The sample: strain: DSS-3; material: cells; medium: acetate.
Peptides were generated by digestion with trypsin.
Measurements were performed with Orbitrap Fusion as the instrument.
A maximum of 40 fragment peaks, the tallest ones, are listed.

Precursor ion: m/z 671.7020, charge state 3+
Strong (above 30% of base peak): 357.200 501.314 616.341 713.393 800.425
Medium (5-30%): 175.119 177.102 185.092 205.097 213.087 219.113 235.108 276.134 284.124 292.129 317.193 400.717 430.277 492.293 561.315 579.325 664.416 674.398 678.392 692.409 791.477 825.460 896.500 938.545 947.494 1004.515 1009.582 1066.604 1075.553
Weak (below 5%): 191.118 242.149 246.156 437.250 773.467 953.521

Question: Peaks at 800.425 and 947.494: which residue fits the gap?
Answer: With a residue mass of 147.068, phenylalanine (F) matches the gap of 147.069.

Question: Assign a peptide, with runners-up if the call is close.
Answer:
1) IGAIHSIVFAGFSPDALAAR, secure

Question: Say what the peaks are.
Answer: 175.12 y1+, 177.10 int(GF-CO), 185.09 int(SP), 191.12 int(FA-CO), 205.10 int(GF), 213.09 int(PD), 219.11 int(FA), 235.11 int(FS), 242.15 b3+, 246.16 y2+, 276.13 int(FAG), 284.12 int(PDA), 292.13 int(GFS), 317.19 y3+, 357.20 y7++, 400.72 y8++, 430.28 y4+, 437.25 int(HSIV), 492.29 b5+, 501.31 y5+, 561.32 b6-H2O+, 579.33 b6+, 616.34 y6+, 664.42 a7+, 674.40 b7-H2O+, 692.41 b7+, 713.39 y7+, 773.47 b8-H2O+, 791.48 b8+, 800.43 y8+, 938.55 b9+, 947.49 y9+, 1004.52 y10+, 1009.58 b10+, 1066.60 b11+, 1075.55 y11+

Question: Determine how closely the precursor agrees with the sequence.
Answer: A theoretical m/z of 671.7021 puts the error at -0.1 ppm.

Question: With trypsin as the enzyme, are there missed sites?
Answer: Missed cleavages: none.

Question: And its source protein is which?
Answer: Acetyl-coenzyme A synthetase (acs, Q5LSF5, Ruegeria pomeroyi), residues 161 to 180.

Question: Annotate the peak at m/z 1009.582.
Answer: m/z 1009.582 is b10+: the first 10 residues (IGAIHSIVFA), charge 1+.